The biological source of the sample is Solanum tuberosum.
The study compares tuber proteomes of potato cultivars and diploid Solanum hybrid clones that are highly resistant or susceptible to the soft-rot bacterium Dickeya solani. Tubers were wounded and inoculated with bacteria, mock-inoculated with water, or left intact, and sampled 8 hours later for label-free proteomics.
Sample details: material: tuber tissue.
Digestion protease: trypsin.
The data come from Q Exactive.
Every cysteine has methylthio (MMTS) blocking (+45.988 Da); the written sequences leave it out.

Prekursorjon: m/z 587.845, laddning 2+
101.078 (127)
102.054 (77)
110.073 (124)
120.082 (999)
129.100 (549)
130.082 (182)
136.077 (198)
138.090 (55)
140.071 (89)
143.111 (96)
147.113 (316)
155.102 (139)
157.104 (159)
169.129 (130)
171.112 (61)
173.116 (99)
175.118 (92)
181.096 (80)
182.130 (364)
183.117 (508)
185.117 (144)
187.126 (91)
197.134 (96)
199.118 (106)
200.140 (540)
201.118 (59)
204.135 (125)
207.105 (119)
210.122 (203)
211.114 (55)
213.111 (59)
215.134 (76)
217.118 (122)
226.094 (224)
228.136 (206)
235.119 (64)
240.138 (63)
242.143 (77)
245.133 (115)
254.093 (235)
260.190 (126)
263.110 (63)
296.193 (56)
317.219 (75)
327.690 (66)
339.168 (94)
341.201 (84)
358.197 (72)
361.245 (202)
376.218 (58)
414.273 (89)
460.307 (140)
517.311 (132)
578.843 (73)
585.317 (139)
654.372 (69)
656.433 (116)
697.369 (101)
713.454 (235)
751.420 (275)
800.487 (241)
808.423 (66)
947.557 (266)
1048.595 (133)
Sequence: QVFSGPVVTLK [near certain]
Explained intensity: 34%
Cleavages seen: 6 of 10
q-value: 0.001
Neutral mass: 1173.675 Da
Residues whose order the peaks leave open: Q1-V2, P6-V8, T9-L10
Explained peaks: F immonium at 120.082, y1 at 147.113, a2 at 200.140, b2-H2O at 210.122, b2 at 228.136, y3 at 361.245, parent-H2O++ at 578.843, y6 at 656.433, b7-H2O at 697.369, y7 at 713.454, y8 at 800.487, y9 at 947.557